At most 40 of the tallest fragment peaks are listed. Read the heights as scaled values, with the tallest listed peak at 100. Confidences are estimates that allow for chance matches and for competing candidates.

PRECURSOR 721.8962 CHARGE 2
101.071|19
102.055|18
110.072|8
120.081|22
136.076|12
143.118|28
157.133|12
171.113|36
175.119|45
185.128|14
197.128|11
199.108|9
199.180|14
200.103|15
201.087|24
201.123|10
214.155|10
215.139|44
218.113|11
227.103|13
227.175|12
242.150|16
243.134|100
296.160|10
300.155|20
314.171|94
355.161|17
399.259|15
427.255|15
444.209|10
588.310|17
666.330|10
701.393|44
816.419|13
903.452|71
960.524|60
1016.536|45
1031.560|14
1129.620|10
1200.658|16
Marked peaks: b2+ (243.134) | b3+ (314.171) | y8+ (903.452) | y9+ (1016.536) | y1+ (175.119) | y6+ (701.393) | a2+ (215.139) | internal LG (171.113) | internal LG-CO (143.118) | internal EA (201.087) | imm Q (101.071) | imm E (102.055) | y5+ (588.310) | y11+ (1200.658) | internal LQ (242.150) | a4+ (399.259) | b4+ (427.255) | internal AL (185.128) | internal LI-CO (199.180) | y7+ (816.419) | internal AL-CO (157.133) | internal LI (227.175) | internal LQ-CO (214.155) | b3-H2O+ (296.160) | y10+ (1129.620) | internal IS (201.123)
Ranked matches: {"LEALISDLGLQDR": 0.99}
Formula: C62H107N17O22
Calculated mass: 1441.7777 Da
Precursor error: +0.1 ppm
Intensity explained: 76%
Cleavages seen: 8 of 12
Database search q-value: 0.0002
Residues whose order the peaks leave open: L1-E2, G9-D12

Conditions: The sample originates from Synechococcus elongatus PCC 7942 = FACHB-805. The sample: strain: PCC 7942; material: isolated thylakoid membranes; genotype: wild type; medium: BG11; treatment: growth light (40 µmol photons m-2 s-1); time: 14 days. Protease used: trypsin. The mass spectrometer used for acquisition was Q Exactive.